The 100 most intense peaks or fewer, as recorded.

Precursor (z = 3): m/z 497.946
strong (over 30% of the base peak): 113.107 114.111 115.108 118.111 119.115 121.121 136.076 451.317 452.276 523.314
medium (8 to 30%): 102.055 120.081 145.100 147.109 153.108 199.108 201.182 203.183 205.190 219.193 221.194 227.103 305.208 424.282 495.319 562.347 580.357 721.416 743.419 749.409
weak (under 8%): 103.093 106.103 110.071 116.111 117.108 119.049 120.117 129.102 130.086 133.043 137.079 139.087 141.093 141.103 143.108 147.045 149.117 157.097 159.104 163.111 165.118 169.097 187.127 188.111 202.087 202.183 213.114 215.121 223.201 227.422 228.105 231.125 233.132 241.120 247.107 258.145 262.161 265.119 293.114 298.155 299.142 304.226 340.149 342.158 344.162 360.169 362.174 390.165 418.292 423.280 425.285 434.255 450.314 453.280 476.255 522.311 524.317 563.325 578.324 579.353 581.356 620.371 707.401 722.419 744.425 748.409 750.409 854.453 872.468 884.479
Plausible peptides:
1. [+304.2054]-FAPEYEK[+304.2054] (almost certain, 99%)
Modified residues: an iTRAQ 8-plex tag on the N-terminus and an iTRAQ 8-plex tag on K7
Elemental formula: C56[13C]14H106N14[15N]2O19
Explained intensity: 76%
Measured neutral mass: 1490.816 Da
Order taken from the database: none
Fragment ions:
- immonium E, 102.06
- reporter, 113.11
- reporter, 114.11
- reporter, 115.11
- reporter, 116.11
- reporter, 117.11
- reporter, 118.11
- reporter, 119.12
- reporter, 120.12
- reporter, 121.12
- immonium Y, 136.08
- immonium Y iso1, 137.08
- internal AP-CO, 141.10
- internal AP, 169.10
- internal PE-CO, 199.11
- internal PE, 227.10
- internal PE iso1, 228.11
- internal EY-CO, 265.12
- internal EY, 293.11
- intact tag, 305.21
- internal PEY, 390.17
- a_1, 424.28
- a_1 iso1, 425.29
- y_1, 451.32
- b_1, 452.28
- b_1 iso1, 453.28
- y_5-H2O^2, 476.26
- a_2, 495.32
- b_2, 523.31
- b_2 iso1, 524.32
- y_2-H2O, 562.35
- y_2-NH3, 563.33
- y_2, 580.36
- y_2 iso1, 581.36
- b_3, 620.37
- a_4, 721.42
- a_4 iso1, 722.42
- y_3, 743.42
- y_3 iso1, 744.43
- b_4, 749.41
- b_4 iso1, 750.41
- y_4-H2O, 854.45
- y_4, 872.47

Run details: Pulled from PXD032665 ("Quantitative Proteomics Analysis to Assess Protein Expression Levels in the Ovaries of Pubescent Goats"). Organism(s): Capra hircus. The study compares ovarian protein abundance between prepubertal and pubertal goats of an indigenous breed to find proteins linked to puberty onset. Left ovaries from three prepubertal and three pubertal goats were labelled with iTRAQ, pooled and analysed together by LC-MS/MS. Proteins were subjected to digestion with trypsin. Mass spectrometer: Q Exactive HF.